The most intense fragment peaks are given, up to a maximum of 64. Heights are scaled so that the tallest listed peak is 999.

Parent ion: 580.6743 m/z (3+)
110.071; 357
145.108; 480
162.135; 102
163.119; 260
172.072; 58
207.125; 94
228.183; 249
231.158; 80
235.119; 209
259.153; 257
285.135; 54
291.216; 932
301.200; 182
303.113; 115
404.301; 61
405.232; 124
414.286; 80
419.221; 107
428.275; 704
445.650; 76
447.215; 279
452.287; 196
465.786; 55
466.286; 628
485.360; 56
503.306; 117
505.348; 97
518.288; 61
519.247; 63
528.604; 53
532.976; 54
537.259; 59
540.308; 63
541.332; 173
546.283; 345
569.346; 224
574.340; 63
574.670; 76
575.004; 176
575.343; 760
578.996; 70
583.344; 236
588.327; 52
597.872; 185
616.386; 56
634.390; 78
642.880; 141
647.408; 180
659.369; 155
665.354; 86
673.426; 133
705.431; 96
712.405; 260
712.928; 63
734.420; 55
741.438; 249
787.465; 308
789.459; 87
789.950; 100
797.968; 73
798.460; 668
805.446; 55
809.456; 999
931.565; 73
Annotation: 291.216 is y1, 428.275 is y2, 575.343 is y3, 712.405 is y4, 809.456 is y5, 405.232 is y5++, 541.332 is y6++, 597.872 is y7++, 647.408 is y8++, 712.928 is y9++, 741.438 is y10++, 259.153 is b1, 447.215 is b3, 546.283 is b4, 659.369 is b5, 931.565 is b6, 466.286 is b6++, 583.344 is b8++, 574.340 is b8-H2O++, 231.158 is a1, 419.221 is a3, 518.288 is a4, 574.670 is prec-H2O+++, 575.004 is prec-NH3+++, 207.125 is internal-PH-CO, 235.119 is internal-PH, 285.135 is internal-HF, 485.360 is internal-VLK[iTRAQ4plex], 519.247 is internal-PHFH, 110.071 is imm(H), 145.108 is cleaved tag
Hits:
#1 [iTRAQ4plex]-NGMVLK[iTRAQ4plex]PHFHK[iTRAQ4plex] | near certain
Calculated monoisotopic mass: 1739.0030 Da
Explained intensity: 67%
Protein match: Large ribosomal subunit protein eL13 (RPL13, P26373)
Protein positions: 6-16
Species: Homo sapiens
Stretches of unproven order: none

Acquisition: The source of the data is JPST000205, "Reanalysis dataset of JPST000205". The biological source of the sample is Homo sapiens. Experimental condition: strain: HCT116; material: cells; health: colorectal cancer; itraq mix: metastatic clone (116, 117) vs non-metastatic parent clone (114, 115). Digest: trypsin. The instrument was LTQ Orbitrap Velos.